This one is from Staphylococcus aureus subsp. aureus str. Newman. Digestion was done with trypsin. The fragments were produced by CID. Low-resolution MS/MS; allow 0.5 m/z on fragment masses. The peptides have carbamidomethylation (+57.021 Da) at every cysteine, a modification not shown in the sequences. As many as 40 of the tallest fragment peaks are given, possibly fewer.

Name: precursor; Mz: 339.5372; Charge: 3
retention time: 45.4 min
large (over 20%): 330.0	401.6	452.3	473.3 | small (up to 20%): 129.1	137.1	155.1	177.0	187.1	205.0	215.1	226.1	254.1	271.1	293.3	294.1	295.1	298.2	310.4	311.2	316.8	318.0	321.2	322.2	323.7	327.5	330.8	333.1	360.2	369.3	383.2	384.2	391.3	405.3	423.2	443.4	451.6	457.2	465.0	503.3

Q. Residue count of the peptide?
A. The peptide is 9 residues long.

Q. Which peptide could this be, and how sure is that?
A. ITDAIDKLK - 95%

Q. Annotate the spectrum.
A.
m/z 503.3: y4
m/z 401.6: y7²⁺
m/z 452.3: y8²⁺
m/z 215.1: b2
m/z 330.0: b3
m/z 383.2: b4-H2O
m/z 187.1: a2
m/z 384.2: b4-H2O isotope

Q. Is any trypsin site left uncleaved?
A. Yes, 1; the enzyme did not cut after K7.